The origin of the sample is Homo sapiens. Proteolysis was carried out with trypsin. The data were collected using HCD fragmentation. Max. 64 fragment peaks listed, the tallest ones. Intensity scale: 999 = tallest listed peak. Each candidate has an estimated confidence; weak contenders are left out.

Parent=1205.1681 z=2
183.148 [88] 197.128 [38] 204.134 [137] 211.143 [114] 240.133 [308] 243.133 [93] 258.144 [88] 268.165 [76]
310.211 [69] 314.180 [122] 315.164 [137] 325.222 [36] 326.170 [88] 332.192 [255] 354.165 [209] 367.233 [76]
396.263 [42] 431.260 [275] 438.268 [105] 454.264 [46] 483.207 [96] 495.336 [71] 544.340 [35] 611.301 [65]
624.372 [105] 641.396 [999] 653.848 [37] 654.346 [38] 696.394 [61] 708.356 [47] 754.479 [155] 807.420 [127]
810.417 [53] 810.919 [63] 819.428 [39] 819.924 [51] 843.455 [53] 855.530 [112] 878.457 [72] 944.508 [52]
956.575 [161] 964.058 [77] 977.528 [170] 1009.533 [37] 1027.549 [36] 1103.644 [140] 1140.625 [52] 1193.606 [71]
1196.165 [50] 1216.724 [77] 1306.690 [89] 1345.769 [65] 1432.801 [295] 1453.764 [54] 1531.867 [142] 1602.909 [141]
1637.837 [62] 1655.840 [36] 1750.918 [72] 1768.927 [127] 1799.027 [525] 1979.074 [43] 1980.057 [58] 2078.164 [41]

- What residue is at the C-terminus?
  Lysine, K.

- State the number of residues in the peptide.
  The peptide is 22 residues long.

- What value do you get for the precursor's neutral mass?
  Computed: 2408.322 Da. Method: (m/z − 1.00728) × 2.

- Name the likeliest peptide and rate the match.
  (-17.03)-QEIEKPVAVSELFTTLPIVQGK, almost certain, 99%

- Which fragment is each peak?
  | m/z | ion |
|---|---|
| 641.396 | y6 |
| 1799.027 | y17 |
| 240.133 | int EK-18 |
| 1432.801 | y13 |
| 431.260 | y4 |
| 332.192 | y3 |
| 354.165 | b3 |
| 977.528 | b9 |
| 956.575 | y9 |
| 754.479 | y7 |
| 1531.867 | y14 |
| 1602.909 | y15 |
| 1103.644 | y10 |
| 315.164 | y3-17 |
| 204.134 | y2 |
| 807.420 | b7 |
| 1768.927 | b16 |
| 314.180 | y3-18 |
| 211.143 | int LP |
| 855.530 | y8 |
| 438.268 | int PIVQ |
| 624.372 | y6-17 |
| 483.207 | b4 |
| 243.133 | int EI |
| 1306.690 | b12 |
| 258.144 | int EK |
| 183.148 | int LP-28 |
| 326.170 | a3 |
| 964.058 | y18(2+) |
| 1216.724 | y11 |
| 367.233 | int PVAV |
| 268.165 | int PVA |
| 1750.918 | b16-18 |
| 878.457 | b8 |
| 1193.606 | b11 |
| 310.211 | int PIV |
| 611.301 | b5 |
| 1345.769 | y12 |
| 1637.837 | b15-18 |
| 1453.764 | b13 |
| 819.924 | b15-17(2+) |
| 1196.165 | precursor-18(2+) |
| 708.356 | b6 |
| 454.264 | int EKPV |
| 1979.074 | b18 |
| 2078.164 | b19 |
| 819.428 | b15-18(2+) |
| 197.128 | int PV |
| 654.346 | b12(2+) isotope |
| 653.848 | b12(2+) |
| 325.222 | int KPV |
| 1655.840 | b15 |
| 544.340 | y5 |